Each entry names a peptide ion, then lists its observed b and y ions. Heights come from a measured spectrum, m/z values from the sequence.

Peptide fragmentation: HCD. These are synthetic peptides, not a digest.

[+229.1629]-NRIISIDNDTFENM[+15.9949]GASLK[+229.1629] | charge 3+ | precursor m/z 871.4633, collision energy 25
376.2757	57	y1+
483.2680	14	y7++
489.3598	29	y2+
521.3163	100	b7++
576.3918	57	y3+
635.8513	71	b9++
647.4290	14	y4+
686.3751	14	b10++
704.4504	86	y5+
759.9093	29	b11++
824.4306	71	b12++
851.4858	29	y6+
881.4521	43	b13++
954.9698	57	b14++
965.5287	29	y7+
1018.9991	43	b16++
1062.5151	14	b17++
1094.5713	14	y8+
1119.0571	29	b18++
1342.6874	14	y10+
1571.7573	14	y12+

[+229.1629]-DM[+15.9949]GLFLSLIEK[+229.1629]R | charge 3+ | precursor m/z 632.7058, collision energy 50
175.1190	100	y1+
266.6920	53	y2++
331.2133	2	y3++
345.1971	79	b1+
387.7554	4	y4++
444.2974	11	y5++
487.8134	5	y6++
492.2325	6	b2+
532.3768	31	y2+
544.3555	7	y7++
549.2540	31	b3+
617.8896	6	y8++
661.4194	11	y3+
662.3381	21	b4+
702.9424	4	y10++
774.5035	14	y4+
809.4065	11	b5+
887.5876	9	y5+
974.6196	27	y6+
1087.7036	14	y7+
1234.7721	8	y8+
1347.8561	1	y9+
1404.8776	1	y10+

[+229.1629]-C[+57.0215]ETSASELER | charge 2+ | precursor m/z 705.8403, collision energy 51
175.1190	100	y1+
304.1616	9	y2+
390.2009	40	b1+
417.2456	16	y3+
519.2435	38	b2+
546.2882	3	y4+
620.2911	28	b3+
633.3203	3	y5+
704.3574	4	y6+
707.3232	39	b4+
778.3603	20	b5+
791.3893	4	y7+
865.3923	12	b6+
892.4371	3	y8+
994.4349	3	b7+
1021.4796	1	y9+

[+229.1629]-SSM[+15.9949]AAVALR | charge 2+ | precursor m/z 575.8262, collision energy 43
175.1190	100	y1+
288.2030	9	y2+
317.2022	19	b1+
359.2401	9	y3+
404.2343	13	b2+
458.3085	7	y4+
529.3456	9	y5+
551.2697	7	b3+
600.3828	26	y6+
622.3068	16	b4+
693.3439	16	b5+
792.4123	7	b6+
863.4494	5	b7+

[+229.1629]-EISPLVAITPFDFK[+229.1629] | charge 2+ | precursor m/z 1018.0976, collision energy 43
359.2128	100	b1+
376.2757	23	y1+
472.2969	34	b2+
523.3442	45	y2+
559.3289	35	b3+
638.3711	10	y3+
656.3817	3	b4+
769.4657	19	b5+
785.4395	2	y4+
868.5341	12	b6+
882.4922	18	y5+
939.5712	11	b7+
983.5400	5	y6+
1052.6553	2	b8+
1096.6240	1	y7+
1167.6611	2	y8+

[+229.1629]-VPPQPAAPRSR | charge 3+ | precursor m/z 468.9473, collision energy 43
175.1190	8	y1+
258.1561	2	y4++
262.1510	3	y2+
293.6746	1	y5++
329.2386	100	b1+
377.7196	14	y7++
426.2914	7	b2+
441.7488	2	y8++
490.2752	13	y9++
515.3049	5	y4+
538.8016	21	y10++
586.3420	3	y5+
651.4027	8	b4+
657.3791	4	y6+
754.4318	15	y7+
882.4904	2	y8+
979.5432	2	y9+

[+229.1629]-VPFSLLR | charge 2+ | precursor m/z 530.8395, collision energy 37
175.1190	45	y1+
288.2030	3	y2+
329.2386	58	b1+
366.7238	2	y6++
401.2871	2	y3+
426.2914	1	b2+
488.3191	3	y4+
573.3598	7	b3+
635.3875	4	y5+
660.3918	27	b4+
732.4403	100	y6+
773.4759	27	b5+
886.5599	10	b6+

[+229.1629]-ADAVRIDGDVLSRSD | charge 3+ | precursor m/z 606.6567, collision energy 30
371.7241	18	b5++
416.2343	36	b2+
485.7796	100	b7++
487.2714	9	b3+
571.8038	73	b9++
577.2940	9	y5+
621.3380	18	b10++
676.3624	36	y6+
677.8801	18	b11++
701.8679	36	y13++
848.4108	36	y8+

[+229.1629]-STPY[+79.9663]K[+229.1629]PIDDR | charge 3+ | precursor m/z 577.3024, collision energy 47
175.1190	77	y1+
290.1459	100	y2+
317.2022	21	b1+
405.1729	9	y3+
418.2499	24	b2+
558.2988	5	b5++
615.3097	13	y5+
656.8286	2	y8++
758.3323	2	b4+
778.3941	1	b9++